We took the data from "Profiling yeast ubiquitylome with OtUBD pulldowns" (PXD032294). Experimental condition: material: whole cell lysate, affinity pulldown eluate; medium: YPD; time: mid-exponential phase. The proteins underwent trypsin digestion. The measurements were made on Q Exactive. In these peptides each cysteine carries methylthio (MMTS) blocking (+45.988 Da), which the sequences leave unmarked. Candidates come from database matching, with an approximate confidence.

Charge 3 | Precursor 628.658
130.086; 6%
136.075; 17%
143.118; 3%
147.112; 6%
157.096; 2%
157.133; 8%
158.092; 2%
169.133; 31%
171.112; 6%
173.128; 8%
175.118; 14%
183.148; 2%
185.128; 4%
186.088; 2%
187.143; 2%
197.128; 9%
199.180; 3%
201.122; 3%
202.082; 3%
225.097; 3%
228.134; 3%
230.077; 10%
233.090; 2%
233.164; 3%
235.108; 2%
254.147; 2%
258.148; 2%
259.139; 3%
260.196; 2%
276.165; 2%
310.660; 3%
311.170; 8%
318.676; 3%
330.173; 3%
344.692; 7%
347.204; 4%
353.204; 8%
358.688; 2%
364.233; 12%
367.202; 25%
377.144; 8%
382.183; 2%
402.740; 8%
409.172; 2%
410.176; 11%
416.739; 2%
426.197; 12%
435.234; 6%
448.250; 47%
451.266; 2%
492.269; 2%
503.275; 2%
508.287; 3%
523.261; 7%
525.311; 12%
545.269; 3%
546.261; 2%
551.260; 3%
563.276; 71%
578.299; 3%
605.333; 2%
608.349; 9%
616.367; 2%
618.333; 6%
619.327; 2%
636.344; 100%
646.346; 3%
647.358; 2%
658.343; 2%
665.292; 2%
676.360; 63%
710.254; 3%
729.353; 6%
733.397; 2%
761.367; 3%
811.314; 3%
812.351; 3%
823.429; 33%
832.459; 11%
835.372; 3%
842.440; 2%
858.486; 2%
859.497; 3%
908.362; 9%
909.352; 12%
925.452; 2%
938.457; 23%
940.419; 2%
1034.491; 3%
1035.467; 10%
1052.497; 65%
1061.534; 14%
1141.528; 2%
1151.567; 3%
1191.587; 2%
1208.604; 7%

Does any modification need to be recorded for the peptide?
No modifications to list.

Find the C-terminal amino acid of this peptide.
Arginine, written R.

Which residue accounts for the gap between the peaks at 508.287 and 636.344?
A difference of 128.057 is observed; it matches glutamine (Q), residue mass 128.059.

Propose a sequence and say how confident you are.
  LIHSGQPVNDFIDTATR [secure]

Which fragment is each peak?
* 175.118 = y1
* 276.165 = y2
* 347.204 = y3
* 448.250 = y4
* 563.276 = y5
* 676.360 = y6
* 823.429 = y7
* 938.457 = y8
* 1052.497 = y9
* 1151.567 = y10
* 364.233 = b3
* 451.266 = b4
* 508.287 = b5
* 636.344 = b6
* 318.676 = b6++
* 733.397 = b7
* 367.202 = b7++
* 832.459 = b8
* 416.739 = b8++
* 1061.534 = b10
* 1208.604 = b11
* 158.092 = y1-NH3
* 259.139 = y2-NH3
* 330.173 = y3-NH3
* 545.269 = y5-H2O
* 658.343 = y6-H2O
* 1034.491 = y9-H2O
* 1035.467 = y9-NH3
* 618.333 = b6-H2O
* 358.688 = b7-NH3++
* 199.180 = a2
* 608.349 = a6
* 169.133 = int. PV-CO
* 186.088 = int. GQ
* 197.128 = int. PV
* 202.082 = int. ND-CO
* 225.097 = int. HS
* 230.077 = int. ND
* 311.170 = int. PVN
* 377.144 = int. NDF
* 410.176 = int. HSGQ
* 426.197 = int. PVND